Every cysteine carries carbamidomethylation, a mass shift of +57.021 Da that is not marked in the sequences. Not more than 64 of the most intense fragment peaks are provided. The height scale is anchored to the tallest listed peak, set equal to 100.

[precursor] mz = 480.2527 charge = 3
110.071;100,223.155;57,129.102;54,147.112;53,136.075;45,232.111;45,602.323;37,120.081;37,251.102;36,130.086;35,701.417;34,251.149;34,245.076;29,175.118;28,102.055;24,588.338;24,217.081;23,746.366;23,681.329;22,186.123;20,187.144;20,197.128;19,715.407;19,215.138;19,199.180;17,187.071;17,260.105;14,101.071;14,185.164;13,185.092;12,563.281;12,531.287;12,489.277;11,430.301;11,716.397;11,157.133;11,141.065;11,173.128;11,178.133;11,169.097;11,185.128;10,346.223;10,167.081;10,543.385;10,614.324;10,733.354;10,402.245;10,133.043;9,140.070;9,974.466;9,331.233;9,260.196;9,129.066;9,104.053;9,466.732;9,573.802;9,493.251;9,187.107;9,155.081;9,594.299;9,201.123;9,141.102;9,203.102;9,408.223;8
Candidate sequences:
#1 HIITTGGDHVNFK, 0.90
Molecular formula: C64H99N19O19
Residues the ladder does not order: H1-I2, I3-T4, T5-H9, N11-F12
Peak assignments: 110.071 immonium H, 120.081 immonium F, 129.102 y1-H2O, 130.086 y1-NH3, 147.112 y1, 223.155 a2, 251.149 b2, 346.223 b3-H2O, 408.223 y3, 466.732 b9^2+, 489.277 y4-H2O, 974.466 y9

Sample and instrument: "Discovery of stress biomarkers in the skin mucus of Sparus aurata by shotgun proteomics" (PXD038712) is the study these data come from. The sample originates from Sparus aurata. Sample conditions: material: skin mucus; treatment: hypoxia. Proteins were digested with trypsin. Acquired on Q Exactive.